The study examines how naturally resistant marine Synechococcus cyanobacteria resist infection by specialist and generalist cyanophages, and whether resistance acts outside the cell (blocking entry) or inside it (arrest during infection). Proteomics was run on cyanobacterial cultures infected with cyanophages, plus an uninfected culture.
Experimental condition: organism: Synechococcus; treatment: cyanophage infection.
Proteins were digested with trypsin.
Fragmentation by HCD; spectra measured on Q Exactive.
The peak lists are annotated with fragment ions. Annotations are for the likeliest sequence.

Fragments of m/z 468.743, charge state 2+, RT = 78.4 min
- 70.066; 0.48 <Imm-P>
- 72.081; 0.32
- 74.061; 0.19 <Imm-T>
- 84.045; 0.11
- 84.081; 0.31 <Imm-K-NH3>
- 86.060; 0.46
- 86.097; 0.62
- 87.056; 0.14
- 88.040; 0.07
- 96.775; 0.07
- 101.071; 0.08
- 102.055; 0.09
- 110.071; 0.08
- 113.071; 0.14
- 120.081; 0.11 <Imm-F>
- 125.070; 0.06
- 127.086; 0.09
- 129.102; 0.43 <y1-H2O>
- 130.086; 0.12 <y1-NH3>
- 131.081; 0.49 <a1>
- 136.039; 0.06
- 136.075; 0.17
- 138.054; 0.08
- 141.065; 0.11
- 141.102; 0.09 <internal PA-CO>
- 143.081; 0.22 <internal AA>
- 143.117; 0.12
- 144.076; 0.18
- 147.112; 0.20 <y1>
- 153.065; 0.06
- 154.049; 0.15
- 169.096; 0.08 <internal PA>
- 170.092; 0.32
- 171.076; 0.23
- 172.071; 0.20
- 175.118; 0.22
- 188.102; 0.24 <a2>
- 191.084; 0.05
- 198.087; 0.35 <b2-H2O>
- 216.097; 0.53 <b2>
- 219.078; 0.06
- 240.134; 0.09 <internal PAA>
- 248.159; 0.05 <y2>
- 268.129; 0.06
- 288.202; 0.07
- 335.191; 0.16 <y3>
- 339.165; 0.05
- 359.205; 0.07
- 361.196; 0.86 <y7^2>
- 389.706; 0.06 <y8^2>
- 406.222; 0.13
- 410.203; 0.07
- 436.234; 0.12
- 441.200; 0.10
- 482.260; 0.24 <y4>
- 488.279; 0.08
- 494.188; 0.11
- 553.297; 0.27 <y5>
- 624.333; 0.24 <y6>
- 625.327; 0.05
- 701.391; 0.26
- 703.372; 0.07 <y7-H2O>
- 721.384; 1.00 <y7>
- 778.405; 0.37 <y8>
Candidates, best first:
  [Carbamidomethyl]-TGPAAFSTK	85%
Elemental formula: C41H65N11O14
Explained intensity: 57%
Backbone bonds with an ion: 8 of 8
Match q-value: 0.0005
Observed mass: 935.471 Da